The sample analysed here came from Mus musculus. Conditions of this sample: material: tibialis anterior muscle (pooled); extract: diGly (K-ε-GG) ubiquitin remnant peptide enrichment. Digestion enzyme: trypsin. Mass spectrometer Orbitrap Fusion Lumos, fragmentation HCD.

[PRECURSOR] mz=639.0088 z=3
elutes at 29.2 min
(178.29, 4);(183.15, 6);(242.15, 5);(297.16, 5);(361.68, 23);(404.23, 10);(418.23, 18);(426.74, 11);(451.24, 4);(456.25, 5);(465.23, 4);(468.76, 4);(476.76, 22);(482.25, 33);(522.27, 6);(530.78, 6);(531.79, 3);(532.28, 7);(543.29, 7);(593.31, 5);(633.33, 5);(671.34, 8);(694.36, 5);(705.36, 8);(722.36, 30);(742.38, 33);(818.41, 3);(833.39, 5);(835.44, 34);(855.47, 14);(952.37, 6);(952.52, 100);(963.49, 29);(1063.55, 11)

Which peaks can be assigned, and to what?
456.25 -> y4 | 543.29 -> y5 +S | 671.34 -> y6 +Q | 742.38 -> y7 +A | 855.47 -> y8 +L | 952.52 -> y9 +P | 476.76 -> y9^2 | 451.24 -> b4 | 522.27 -> b5 +A | 593.31 -> b6 +A | 297.16 -> b6^2 | 722.36 -> b7 +E | 361.68 -> b7^2 | 835.44 -> b8 +I | 418.23 -> b8^2 | 963.49 -> b9 +Q | 482.25 -> b9^2 | 530.78 -> b10^2 +P | 1063.55 -> y10-NH3 | 531.79 -> y10-H2O^2 | 532.28 -> y10-NH3^2 | 818.41 -> b8-NH3 | 694.36 -> a7 | 633.33 -> prec-NH3^3 | 242.15 -> IQ internal

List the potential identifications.
KGQHAAEIQPLAQSHATK
Probability: 99%

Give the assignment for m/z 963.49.
m/z 963.49 represents b9, namely the first 9 residues (KGQHAAEIQ), charge 1+.

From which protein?
Myoglobin (Mb, P04247), residues 80 to 97.

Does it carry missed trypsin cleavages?
1, on the C-terminal side of K1.

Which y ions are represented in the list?
y4, y5, y6, y7, y8 and y9.